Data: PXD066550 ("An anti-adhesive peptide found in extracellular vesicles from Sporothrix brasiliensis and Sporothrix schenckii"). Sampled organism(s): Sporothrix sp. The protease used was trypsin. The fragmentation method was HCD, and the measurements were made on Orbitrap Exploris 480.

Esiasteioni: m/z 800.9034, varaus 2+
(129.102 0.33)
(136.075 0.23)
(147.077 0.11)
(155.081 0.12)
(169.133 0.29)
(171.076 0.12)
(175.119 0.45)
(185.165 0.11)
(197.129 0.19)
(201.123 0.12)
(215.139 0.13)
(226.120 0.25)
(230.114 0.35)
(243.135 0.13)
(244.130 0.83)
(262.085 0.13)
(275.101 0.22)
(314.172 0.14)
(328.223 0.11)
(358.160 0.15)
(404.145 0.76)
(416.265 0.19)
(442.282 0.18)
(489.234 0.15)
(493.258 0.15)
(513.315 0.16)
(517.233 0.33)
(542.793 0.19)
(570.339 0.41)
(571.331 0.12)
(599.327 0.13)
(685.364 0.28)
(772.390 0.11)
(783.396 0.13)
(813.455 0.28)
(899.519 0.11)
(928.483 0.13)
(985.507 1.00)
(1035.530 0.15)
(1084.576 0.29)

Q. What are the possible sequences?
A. [Gln->pyro-Glu]-QYELVGDKDGAPVAR
Chance of being right: 99%
Other candidates: none in contention

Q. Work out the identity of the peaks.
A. [(136.075, "Imm-Y"), (169.133, "int PV-CO"), (175.119, "y1"), (197.129, "int PV"), (215.139, "int EL-CO"), (226.120, "int GAP"), (243.135, "int EL"), (244.130, "int DK"), (275.101, "b2"), (404.145, "b3"), (442.282, "y4"), (489.234, "a4"), (493.258, "y10(2+)"), (513.315, "y5"), (517.233, "b4"), (542.793, "y11(2+)"), (570.339, "y6"), (599.327, "y12(2+)"), (685.364, "y7"), (813.455, "y8"), (928.483, "y9"), (985.507, "y10"), (1084.576, "y11")]

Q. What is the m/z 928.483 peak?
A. The ion at m/z 928.483 is y9, corresponding to the last 9 residues (DKDGAPVAR), charge 1+.

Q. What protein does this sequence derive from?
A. Methionyl aminopeptidase (SEUCBS140593_007609, A0ABP0CEL4, Sporothrix eucalyptigena), residues 324 to 338.

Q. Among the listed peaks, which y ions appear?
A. y1, y4, y5, y6, y7, y8, y9, y10, y11 and y12.